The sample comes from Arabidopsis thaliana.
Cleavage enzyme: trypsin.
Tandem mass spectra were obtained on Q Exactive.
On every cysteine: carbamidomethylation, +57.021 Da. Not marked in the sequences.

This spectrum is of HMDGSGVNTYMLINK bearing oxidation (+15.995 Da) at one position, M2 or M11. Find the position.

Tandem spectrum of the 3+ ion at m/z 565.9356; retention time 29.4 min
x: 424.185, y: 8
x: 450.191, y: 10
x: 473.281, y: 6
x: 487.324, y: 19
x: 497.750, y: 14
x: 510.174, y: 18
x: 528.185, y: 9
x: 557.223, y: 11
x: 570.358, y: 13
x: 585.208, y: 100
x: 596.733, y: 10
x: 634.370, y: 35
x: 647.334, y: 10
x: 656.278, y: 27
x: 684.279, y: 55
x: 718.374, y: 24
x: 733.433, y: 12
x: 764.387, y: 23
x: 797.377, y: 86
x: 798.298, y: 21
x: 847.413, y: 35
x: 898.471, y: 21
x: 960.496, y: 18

The modification must be on M11, not on M2, to fit b6 at 585.208, y5 at 634.370 and b7 at 684.279. The modification is assigned to M11: HMDGSGVNTYM[Oxidation]LINK.

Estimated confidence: very strong
Ions assigned: y4 487.324, y5 634.370, y7 898.471, b5 528.185, b6 585.208, b7 684.279, b9^2 450.191, y5-64 570.358, y8-18^2 497.750, b5-18 510.174, b11-17^2 596.733, a7 656.278